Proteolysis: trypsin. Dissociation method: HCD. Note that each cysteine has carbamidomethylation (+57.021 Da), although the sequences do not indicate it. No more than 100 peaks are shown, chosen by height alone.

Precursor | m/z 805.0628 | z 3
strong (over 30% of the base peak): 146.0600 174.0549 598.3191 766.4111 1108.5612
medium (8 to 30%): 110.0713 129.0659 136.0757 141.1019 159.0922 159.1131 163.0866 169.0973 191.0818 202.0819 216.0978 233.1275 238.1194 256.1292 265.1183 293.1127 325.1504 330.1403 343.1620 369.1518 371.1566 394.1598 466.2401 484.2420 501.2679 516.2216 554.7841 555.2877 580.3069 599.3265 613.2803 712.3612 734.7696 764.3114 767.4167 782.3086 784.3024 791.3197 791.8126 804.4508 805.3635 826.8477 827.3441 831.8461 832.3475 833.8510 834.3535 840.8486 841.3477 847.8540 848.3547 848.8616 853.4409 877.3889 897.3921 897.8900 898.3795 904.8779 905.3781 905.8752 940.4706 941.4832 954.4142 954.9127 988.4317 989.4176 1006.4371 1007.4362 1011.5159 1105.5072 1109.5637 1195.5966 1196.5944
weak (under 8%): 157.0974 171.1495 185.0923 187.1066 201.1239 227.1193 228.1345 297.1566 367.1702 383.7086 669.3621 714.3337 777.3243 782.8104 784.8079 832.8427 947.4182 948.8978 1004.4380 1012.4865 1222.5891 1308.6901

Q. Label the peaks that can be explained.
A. {"501.27": "y4", "598.32": "y5", "669.36": "y6", "766.41": "y7", "383.71": "y7(2+)", "853.44": "y8", "940.47": "y9", "1011.52": "y10", "1108.56": "y11", "554.78": "y11(2+)", "1195.60": "y12", "1308.69": "y13", "293.11": "b2", "394.16": "b3", "764.31": "b7", "877.39": "b8", "1006.44": "b9", "1105.51": "b10", "484.24": "y4-17", "580.31": "y5-18", "988.43": "b9-18", "265.12": "a2", "238.12": "internal SPA-18", "256.13": "internal SPA", "343.16": "internal SPAS", "371.16": "internal PSDA", "613.28": "internal PSDAIE", "136.08": "imm Y", "555.29": "y11(2+) iso1", "599.33": "y5 iso1", "767.42": "y7 iso1", "1007.44": "b9 iso1", "1109.56": "y11 iso1", "1196.59": "y12 iso1"}

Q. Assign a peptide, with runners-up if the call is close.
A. YETPSDAIEVISPASSPAPPQEK (0.99)

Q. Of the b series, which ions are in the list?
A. b2, b3, b7, b8, b9 and b10.